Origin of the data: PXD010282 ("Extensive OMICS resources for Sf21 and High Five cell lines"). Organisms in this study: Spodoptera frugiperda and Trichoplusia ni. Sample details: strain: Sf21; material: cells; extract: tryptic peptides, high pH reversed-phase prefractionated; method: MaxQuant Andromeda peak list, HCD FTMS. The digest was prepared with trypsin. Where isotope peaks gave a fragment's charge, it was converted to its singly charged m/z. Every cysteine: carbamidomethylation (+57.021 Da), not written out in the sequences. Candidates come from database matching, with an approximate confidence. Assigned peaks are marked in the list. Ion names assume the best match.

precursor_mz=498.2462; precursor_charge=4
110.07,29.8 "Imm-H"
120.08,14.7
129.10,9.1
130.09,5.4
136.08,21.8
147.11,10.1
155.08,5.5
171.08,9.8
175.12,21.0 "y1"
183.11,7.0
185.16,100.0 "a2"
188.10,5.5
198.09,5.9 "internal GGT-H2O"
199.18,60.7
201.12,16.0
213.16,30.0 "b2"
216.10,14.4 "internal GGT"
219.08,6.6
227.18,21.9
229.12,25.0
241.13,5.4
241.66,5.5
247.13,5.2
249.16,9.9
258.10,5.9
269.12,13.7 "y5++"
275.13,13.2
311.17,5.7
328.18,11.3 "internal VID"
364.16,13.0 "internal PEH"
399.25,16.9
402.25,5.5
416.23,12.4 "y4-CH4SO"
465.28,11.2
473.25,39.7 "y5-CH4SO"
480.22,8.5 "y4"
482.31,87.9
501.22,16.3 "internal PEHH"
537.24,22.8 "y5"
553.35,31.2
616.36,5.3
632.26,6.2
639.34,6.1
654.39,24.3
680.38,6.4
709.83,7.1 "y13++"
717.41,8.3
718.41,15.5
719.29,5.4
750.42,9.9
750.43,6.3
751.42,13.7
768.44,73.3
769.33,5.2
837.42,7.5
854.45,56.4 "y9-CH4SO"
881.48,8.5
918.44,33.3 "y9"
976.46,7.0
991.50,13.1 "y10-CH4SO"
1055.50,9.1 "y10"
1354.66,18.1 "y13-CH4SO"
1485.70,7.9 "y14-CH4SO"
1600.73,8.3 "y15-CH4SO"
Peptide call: LVIDMPEHHPGNLGGTM(ox)R
Estimated confidence: very likely, 90%
Could also be: none in contention
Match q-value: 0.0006
Observed mass: 1988.956 Da